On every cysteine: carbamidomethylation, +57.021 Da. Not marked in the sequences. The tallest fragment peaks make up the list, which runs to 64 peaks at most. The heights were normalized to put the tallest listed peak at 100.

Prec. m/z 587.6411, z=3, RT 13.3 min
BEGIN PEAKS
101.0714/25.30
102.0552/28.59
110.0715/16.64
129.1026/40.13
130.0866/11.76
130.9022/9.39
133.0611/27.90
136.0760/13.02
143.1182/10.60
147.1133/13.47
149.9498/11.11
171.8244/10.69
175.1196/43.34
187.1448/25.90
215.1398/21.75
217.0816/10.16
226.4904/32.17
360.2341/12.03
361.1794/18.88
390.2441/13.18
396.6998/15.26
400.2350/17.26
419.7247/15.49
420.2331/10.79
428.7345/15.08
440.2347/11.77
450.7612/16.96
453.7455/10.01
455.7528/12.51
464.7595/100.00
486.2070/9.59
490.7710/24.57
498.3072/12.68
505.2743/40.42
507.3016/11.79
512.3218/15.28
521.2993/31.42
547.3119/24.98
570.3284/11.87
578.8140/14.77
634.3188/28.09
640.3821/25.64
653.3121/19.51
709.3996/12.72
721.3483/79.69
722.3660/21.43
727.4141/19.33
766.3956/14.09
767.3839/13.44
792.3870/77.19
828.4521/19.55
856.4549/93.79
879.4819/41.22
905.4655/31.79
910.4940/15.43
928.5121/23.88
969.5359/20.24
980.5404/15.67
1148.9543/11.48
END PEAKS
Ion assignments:
mz,ion
101.07,immonium Q
102.06,immonium E
175.12,y1
217.08,int(SE)
361.18,y6²⁺
390.24,y3
396.70,y7²⁺
419.72,b7-H2O²⁺
428.73,b7²⁺
505.27,y4
512.32,b4
634.32,y5
640.38,b5
709.40,b6-H2O
721.35,y6
727.41,b6
792.39,y7
856.45,b7
905.47,y8
969.54,b8
Rank 1: IREIQSELASEDSKR
Match probability: 99%
Not ruled out: -
PTMs: none
Chemical formula: C72H125N23O28
Calculated mass: 1759.9064 Da
Intensity explained: 45%
Bond coverage: 10 of 14
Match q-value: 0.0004
Protein: Mediator of replication checkpoint protein 1 (MRC1, P25588)
Protein positions: 291-305
Observed mass: 1759.901 Da

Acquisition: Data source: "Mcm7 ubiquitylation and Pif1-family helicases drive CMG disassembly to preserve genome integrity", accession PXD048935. The analysed material came from Saccharomyces cerevisiae. The study asks which proteins partner with the F-box protein Dia2 of the SCF-Dia2 ubiquitin ligase in budding yeast, and which partners depend on the Dia2 TPR domain. Protein A-tagged Dia2 or Dia2∆TPR was immunoprecipitated from S-phase cell extracts. Controls were TAP tag alone and TAP-tagged Sld5 of the CMG helicase. Digestion enzyme: trypsin. Spectra from Orbitrap Exploris 480.